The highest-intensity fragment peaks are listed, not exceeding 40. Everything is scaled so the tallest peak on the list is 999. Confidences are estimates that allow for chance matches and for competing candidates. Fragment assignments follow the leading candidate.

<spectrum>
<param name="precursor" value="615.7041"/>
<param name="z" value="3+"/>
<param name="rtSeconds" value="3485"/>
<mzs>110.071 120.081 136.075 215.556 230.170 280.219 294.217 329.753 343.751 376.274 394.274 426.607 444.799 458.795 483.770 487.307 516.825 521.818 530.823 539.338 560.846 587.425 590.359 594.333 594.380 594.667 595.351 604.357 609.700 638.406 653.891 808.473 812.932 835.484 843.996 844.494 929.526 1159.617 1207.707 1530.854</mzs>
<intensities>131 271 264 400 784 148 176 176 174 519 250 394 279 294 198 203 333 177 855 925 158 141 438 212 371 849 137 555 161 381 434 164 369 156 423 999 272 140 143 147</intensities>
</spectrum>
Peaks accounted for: {"y1 +K(tmt)": 376.274, "y2 +Y": 539.338, "y3 +V": 638.406, "y6 +GSF": 929.526, "y8 +TE": 1159.617, "b1 +(tmt)-K(tmt)": 587.425, "b1^2+": 294.217, "b2^2+ +V": 343.751, "b3^2+ +T": 394.274, "b4^2+ +E": 458.795, "b5^2+ +G": 487.307, "b6^2+ +S": 530.823, "b7 +F": 1207.707, "b7^2+": 604.357, "b8^2+ +V": 653.891, "b6-H2O^2+": 521.818, "b7-H2O^2+": 595.351, "p-H2O^3+": 609.700, "imm(F)": 120.081, "imm(Y)": 136.075, "cleaved tag": 230.170}
First choice: (tmt)-K(tmt)VTEGSFVYK(tmt)
Confidence: confident
Mods: a TMT 6/10/11-plex tag on the N-terminus, a TMT 6/10/11-plex tag on K1 and a TMT 6/10/11-plex tag on K10 | Formula: C78[13C]12H144N15[15N]3O22 | Monoisotopic mass: 1844.1016 Da | Precursor mass error: -6.0 ppm | Explained intensity: 53% | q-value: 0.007 | Protein match: Rab GDP dissociation inhibitor beta (GDI2, P50395) | Residues: 103-112 | Protein's organism: Homo sapiens | Cleavage: one end was not made by the enzyme | Residues whose order the peaks leave open: none

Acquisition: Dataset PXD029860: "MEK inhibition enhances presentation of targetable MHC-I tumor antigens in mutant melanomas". Taxon: Homo sapiens. The study asks how MEK inhibition changes the repertoire of MHC-I-presented peptides in NRAS or BRAF mutant melanoma cell lines. Quantitative immunopeptidomics, with ubiquitination and protein expression profiling, compared MEK inhibitor-treated cells with controls to find upregulated tumor antigens that can then be targeted with pMHC-specific T cell engagers and antibody drug conjugates. Conditions of this sample: strain: IPC-298; material: melanoma cells. Proteins were proteolysed with trypsin. Measured on Orbitrap Exploris 480 (HCD).